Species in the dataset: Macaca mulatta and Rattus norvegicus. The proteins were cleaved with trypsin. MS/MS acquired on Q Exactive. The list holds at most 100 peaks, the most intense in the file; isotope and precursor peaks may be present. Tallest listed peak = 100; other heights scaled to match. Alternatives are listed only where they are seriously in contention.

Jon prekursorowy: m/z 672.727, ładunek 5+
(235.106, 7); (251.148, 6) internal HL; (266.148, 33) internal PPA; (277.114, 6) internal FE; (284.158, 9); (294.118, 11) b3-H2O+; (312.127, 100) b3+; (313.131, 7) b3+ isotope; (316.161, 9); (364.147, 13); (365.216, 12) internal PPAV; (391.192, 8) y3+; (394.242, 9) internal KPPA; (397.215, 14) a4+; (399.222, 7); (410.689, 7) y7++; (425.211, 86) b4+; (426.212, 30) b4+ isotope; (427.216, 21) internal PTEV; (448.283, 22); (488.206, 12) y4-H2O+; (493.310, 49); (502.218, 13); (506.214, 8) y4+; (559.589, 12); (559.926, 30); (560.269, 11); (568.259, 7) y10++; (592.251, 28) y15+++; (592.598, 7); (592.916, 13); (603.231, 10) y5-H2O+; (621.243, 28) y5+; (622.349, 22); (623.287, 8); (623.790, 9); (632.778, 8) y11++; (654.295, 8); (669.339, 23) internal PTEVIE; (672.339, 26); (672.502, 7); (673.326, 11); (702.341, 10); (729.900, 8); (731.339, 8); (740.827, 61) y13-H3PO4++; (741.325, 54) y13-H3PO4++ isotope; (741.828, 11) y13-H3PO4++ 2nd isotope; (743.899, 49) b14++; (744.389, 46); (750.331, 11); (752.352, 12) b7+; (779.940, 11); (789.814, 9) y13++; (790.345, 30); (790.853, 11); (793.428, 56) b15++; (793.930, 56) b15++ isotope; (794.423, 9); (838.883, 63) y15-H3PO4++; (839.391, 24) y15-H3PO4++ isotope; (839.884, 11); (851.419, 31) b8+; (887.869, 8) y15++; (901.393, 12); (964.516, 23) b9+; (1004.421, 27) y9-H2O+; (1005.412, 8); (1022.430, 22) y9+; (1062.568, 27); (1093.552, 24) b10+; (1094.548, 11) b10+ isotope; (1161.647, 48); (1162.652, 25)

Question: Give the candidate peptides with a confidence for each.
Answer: SSHLPTEVIEKPPAVPVS(+79.97)FEISDAKDDSER
Match confidence: 0.98

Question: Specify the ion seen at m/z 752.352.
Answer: Assignment for m/z 752.352: b7+, i.e. the first 7 residues (SSHLPTE), charge 1+.

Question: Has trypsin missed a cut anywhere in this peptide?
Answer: 1 (after K25).

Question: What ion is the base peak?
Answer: Peak at m/z 312.127, assigned b3+: the first 3 residues (SSH), charge 1+.

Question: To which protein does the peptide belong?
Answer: Microtubule-associated protein 1B (EGK_16567, G7MU92, Macaca mulatta), residues 1345 to 1374 (shared; other genes: 1).